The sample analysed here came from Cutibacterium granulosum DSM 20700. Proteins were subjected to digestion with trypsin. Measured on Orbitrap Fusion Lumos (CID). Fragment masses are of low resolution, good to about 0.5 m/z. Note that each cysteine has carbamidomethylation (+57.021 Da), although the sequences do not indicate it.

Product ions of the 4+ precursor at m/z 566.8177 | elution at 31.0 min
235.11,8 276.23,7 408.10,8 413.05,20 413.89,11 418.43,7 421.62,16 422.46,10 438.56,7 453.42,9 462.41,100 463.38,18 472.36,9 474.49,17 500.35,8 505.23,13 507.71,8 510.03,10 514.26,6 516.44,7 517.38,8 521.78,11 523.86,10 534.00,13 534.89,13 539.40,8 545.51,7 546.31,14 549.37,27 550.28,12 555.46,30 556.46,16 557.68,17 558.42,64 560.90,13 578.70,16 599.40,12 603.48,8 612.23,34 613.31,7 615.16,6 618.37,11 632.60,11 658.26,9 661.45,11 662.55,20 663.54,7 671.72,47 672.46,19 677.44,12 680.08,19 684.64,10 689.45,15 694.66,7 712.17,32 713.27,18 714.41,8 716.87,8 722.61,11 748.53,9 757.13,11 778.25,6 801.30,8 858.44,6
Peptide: VKRPM[+15.9949]TLTVLGEPHALTEGAK (confidence 0.99)
Calculated mass: 2263.2358 Da | Precursor mass error: +2.6 ppm | Intensity explained: 34% | Protein's organism: Cutibacterium granulosum | Stretches of unproven order: V1-L7, G11-E12, P13-H14, T17-K21
Peak annotations: 505.23: y5 | 618.37: y6 | 689.45: y7 | 462.41: y9++ | 555.46: y11++ | 612.23: y12++ | 661.45: y13++ | 712.17: y14++ | 472.36: b8++ | 521.78: b9++ | 578.70: b10++ | 671.72: b12++